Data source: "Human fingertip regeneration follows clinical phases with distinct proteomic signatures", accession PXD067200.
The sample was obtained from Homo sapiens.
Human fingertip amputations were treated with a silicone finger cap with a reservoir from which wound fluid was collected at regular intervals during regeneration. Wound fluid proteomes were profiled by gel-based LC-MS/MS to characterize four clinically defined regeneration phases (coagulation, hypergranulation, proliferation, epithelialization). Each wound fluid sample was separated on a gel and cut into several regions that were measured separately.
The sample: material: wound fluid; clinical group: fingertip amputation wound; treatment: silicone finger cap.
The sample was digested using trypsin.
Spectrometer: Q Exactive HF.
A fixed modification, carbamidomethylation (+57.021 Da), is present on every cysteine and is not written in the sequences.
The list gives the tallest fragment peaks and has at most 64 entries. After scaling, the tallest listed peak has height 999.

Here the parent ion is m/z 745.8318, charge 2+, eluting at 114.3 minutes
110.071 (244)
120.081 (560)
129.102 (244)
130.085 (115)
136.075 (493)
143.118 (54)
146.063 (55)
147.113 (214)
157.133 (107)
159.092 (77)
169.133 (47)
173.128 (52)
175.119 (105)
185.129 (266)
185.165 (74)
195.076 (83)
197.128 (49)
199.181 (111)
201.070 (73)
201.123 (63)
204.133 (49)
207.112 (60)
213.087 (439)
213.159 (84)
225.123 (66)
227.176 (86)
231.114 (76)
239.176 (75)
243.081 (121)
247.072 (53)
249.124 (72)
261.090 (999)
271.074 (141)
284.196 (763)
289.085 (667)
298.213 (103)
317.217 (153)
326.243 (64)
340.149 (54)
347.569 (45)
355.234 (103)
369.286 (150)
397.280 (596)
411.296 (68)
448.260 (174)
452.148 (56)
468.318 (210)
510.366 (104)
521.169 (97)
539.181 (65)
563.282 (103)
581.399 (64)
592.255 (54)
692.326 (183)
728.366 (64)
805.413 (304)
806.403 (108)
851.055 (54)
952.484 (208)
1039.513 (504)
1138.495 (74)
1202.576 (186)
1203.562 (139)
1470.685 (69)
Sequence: (+26.02)-DM(+15.99)YSFLEDMGLK, probability 0.80; none of these, probability 0.20
Peak labels: {"120.08": "imm F", "129.10": "y1-H2O", "130.09": "y1-NH3", "136.08": "imm Y", "147.11": "y1", "261.09": "a2", "271.07": "b2-H2O", "289.09": "b2", "317.22": "y3", "448.26": "y4", "452.15": "b3", "521.17": "b4-H2O", "539.18": "b4", "563.28": "y5", "692.33": "y6", "805.41": "y7", "952.48": "y8", "1039.51": "y9", "1202.58": "y10"}